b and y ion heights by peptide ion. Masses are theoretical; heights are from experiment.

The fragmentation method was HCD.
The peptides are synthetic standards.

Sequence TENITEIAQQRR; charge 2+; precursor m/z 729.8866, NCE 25
175.1190 40 y1
231.0975 23 b2
345.1405 31 b3
386.2328 27 y6 2+
458.2245 22 b4
501.2780 6 y8 2+
557.8200 11 y9 2+
559.2722 8 b5
614.8415 100 y10 2+
688.3148 10 b6
771.4584 20 y6
801.3989 11 b7
1001.5486 11 y8
1284.6543 25 b11

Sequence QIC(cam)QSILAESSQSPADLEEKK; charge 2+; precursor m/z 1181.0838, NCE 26
275.2078 30 y2
533.2930 20 y4
646.3770 75 y5
730.3552 48 b6
843.4393 31 b7
914.4764 28 b8
929.4938 100 y8
1016.5259 54 y9
1043.5190 26 b9
1060.5125 74 y19 2+
1231.6165 31 y11
1318.6486 87 y12
1447.6910 26 y13
1518.7281 30 y14
1631.8123 27 y15

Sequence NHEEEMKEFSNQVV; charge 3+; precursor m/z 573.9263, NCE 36
118.0863 51 y1
217.1547 27 y2
252.1091 100 b2
381.1517 40 b3
510.1943 42 b4
514.2111 25 b8 2+
587.7453 24 b9 2+
631.2614 19 b10 2+
639.2369 76 b5
688.2828 18 b11 2+
770.2774 76 b6
898.3723 7 b7
1027.4149 5 b8
1174.4834 3 b9

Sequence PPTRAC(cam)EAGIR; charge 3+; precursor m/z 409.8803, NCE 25
175.1190 2 y1
195.1128 1 b2
208.6344 1 y4 2+
342.1683 1 b6 2+
345.2245 1 y3
406.6896 1 b7 2+
416.2616 2 y4
442.2082 1 b8 2+
466.7402 1 y8 2+
470.7189 1 b9 2+
517.2640 6 y9 2+
527.2609 1 b10 2+
545.3042 1 y5
565.7904 100 y10 2+
705.3348 1 y6
776.3719 1 y7
940.4305 1 b9

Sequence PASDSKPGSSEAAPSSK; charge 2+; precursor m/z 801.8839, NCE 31
169.0972 14 b2
234.1448 8 y2
256.1292 11 b3
371.1561 30 b4
418.2296 62 y4
458.1881 21 b5
489.2667 10 y5
560.3038 8 y6
586.2831 55 b6
616.8095 6 y13 2+
717.8390 17 y15 2+
753.3575 7 y16 2+
1017.4847 100 y11
1145.5797 7 y12
1185.5382 31 b13
1232.6117 11 y13

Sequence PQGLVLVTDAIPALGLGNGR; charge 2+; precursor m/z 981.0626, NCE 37
175.1190 8 y1
226.1186 66 b2
232.1404 5 y2
283.1401 94 b3
346.1833 3 y3
396.2242 81 b4
403.2048 8 y4
495.2926 42 b5
516.2889 3 y5
573.3104 16 y6
608.3766 25 b6
686.3944 7 y7
707.4450 7 b7
757.4315 7 y8
854.4843 100 y9
967.5684 20 y10
994.5568 3 b10
1038.6055 85 y11
1153.6324 26 y12
1254.6801 88 y13
1353.7485 60 y14
1466.8325 64 y15
1565.9010 27 y16
1678.9850 4 y17
1736.0065 11 y18

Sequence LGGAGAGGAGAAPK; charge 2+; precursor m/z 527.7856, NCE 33
147.1128 5 y1
171.1128 29 b2
228.1343 72 b3
244.1656 57 y2
299.1714 18 b4
314.6743 1 y8 2+
315.2027 19 y3
350.1928 4 y9 2+
356.1928 6 b5
378.7036 5 y10 2+
386.2398 3 y4
414.2221 6 y11 2+
427.2299 7 b6
442.7329 4 y12 2+
443.2613 14 y5
471.2436 5 y13 2+
484.2514 1 b7
514.2984 7 y6
541.2729 1 b8
571.3198 20 y7
612.3100 1 b9
628.3413 100 y8
669.3315 1 b10
699.3784 30 y9
740.3686 1 b11
756.3999 80 y10
811.4057 2 b12
827.4370 10 y11
884.4584 16 y12
941.4799 33 y13

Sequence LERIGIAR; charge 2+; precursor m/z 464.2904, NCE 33
175.1190 100 y1
243.1339 24 b2
246.1561 11 y2
341.7159 1 b6 2+
343.2270 79 y6 2+
359.2401 5 y3
399.2350 34 b3
407.7483 13 y7 2+
416.2616 61 y4
512.3191 9 b4
529.3456 69 y5
569.3406 23 b5
682.4246 43 b6
685.4468 2 y6
753.4617 45 b7

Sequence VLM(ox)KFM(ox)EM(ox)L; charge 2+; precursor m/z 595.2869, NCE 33
132.1019 24 y1
213.1598 100 b2
279.1373 29 y2
360.1952 20 b3
545.7527 12 y8 2+
830.3787 37 y6
911.4365 45 b7
977.4141 59 y7

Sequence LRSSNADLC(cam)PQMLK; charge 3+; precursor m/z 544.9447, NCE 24
147.1128 7 y1
260.1969 2 y2
270.1924 2 b2
308.6780 15 y5 2+
315.1719 4 b6 2+
372.6854 18 b7 2+
388.6933 17 y6 2+
391.2374 4 y3
429.2274 15 b8 2+
445.2354 7 y7 2+
509.2427 7 b9 2+
519.2960 4 y4
558.2994 10 b5
616.3487 100 y5
621.7984 1 b11 2+
629.3365 10 b6
687.3187 1 b12 2+
744.3635 54 b7
760.3714 2 y13 2+
776.3793 42 y6
857.4476 37 b8
889.4634 14 y7
1004.4904 7 y8
1017.4782 6 b9

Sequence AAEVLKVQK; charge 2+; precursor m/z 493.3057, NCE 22
143.0815 44 b2
147.1128 31 y1
272.1241 49 b3
275.1714 12 y2
356.2236 2 b7 2+
357.7473 9 y6 2+
371.1925 33 b4
374.2398 19 y3
420.2529 2 b8 2+
422.2686 100 y7 2+
457.7871 51 y8 2+
502.3347 37 y4
612.3715 5 b6
615.4188 70 y5
711.4399 16 b7
714.4872 56 y6
839.4985 29 b8
843.5298 42 y7

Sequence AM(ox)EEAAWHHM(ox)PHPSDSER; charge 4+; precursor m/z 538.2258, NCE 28
175.1190 3 y1
219.0798 15 b2
345.6563 26 y6 2+
348.1224 3 b3
391.1936 2 y3
449.1949 3 y11 3+
462.7121 2 y8 2+
506.2205 7 y4
511.2213 4 y12 3+
534.9004 4 y13 3+
536.2299 2 y9 2+
558.5794 12 y14 3+
593.2526 3 y5
601.5936 19 y15 3+
604.7593 10 y10 2+
644.6078 100 y16 3+
673.2888 9 y11 2+
690.3053 9 y6
693.6196 12 y17 3+
730.7953 4 b12 2+
766.3284 3 y12 2+

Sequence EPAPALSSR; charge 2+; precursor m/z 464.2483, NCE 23
175.1190 1 y1
227.1026 1 b2
262.1510 6 y2
267.1557 1 y5 2+
298.1397 2 b3
315.6821 100 y6 2+
349.1830 44 y3
351.2007 38 y7 2+
395.1925 1 b4
399.7271 3 y8 2+
462.2671 26 y4
533.3042 14 y5
579.3137 1 b6
630.3569 27 y6
701.3940 11 y7
798.4468 1 y8